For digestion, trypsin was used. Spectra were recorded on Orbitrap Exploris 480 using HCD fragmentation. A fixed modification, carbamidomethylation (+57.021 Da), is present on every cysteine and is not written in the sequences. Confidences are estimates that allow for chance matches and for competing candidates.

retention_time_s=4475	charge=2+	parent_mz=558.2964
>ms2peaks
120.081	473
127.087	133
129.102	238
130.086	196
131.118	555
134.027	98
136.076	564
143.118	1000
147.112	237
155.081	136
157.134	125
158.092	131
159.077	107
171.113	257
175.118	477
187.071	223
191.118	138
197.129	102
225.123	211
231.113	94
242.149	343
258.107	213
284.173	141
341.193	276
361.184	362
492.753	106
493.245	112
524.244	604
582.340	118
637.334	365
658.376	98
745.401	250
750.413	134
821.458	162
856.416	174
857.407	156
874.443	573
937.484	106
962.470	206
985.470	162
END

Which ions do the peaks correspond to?
147.112 y1 +K, 284.173 y2 +H, 341.193 y3 +G, 582.340 y5 +LQ, 745.401 y6 +Y, 874.443 y7 +E, 242.149 b2 +LQ, 129.102 y1-H2O, 130.086 y1-NH3, 857.407 y7-NH3, 985.470 y8-NH3, 492.753 y8-H2O++, 493.245 y8-NH3++, 225.123 b2-NH3, 136.076 imm Y

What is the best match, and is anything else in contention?
LQEYLQGHK 0.99

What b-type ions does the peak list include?
b2.